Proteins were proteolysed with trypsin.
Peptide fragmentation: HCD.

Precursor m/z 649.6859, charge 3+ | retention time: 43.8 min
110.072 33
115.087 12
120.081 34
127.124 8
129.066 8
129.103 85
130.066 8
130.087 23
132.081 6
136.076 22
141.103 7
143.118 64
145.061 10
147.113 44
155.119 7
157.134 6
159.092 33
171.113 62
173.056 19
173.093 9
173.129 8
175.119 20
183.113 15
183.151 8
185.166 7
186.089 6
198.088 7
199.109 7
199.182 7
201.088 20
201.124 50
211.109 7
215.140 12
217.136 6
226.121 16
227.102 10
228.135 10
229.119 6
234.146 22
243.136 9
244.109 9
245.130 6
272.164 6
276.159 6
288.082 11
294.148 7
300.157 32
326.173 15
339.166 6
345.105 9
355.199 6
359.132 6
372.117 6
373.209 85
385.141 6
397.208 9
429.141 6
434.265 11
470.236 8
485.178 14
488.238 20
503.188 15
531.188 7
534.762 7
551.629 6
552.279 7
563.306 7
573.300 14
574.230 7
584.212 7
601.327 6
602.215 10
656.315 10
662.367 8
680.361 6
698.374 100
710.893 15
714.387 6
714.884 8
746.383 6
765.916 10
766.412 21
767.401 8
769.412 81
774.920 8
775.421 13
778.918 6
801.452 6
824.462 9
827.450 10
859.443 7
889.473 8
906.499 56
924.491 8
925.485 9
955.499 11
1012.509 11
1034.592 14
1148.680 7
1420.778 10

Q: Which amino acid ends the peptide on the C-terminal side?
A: Lysine (K).

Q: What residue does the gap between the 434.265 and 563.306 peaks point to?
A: The gap equals 129.041 and corresponds to glutamate (E), which has a residue mass of 129.043.

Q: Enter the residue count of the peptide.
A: A total of 18 residues.

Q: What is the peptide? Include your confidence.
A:
1) VAEVQGSEIKPFVESLSK | very strong

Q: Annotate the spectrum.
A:
y1-H2O+	129.103
a2+	143.118
b2+	171.113
y8+	906.499
y1+	147.113
imm F	120.081
b3+	300.157
y1-NH3+	130.087
y2+	234.146
y14-NH3++	766.412
y13++	710.893
y9+	1034.592
y14++ isotope	775.421
y4+	434.265
y13+	1420.778
y14-H2O++	765.916
y15++	824.462
y17++	924.491
y8-NH3+	889.473
y14++	774.920
y6+	662.367
y5+	563.306
a3+	272.164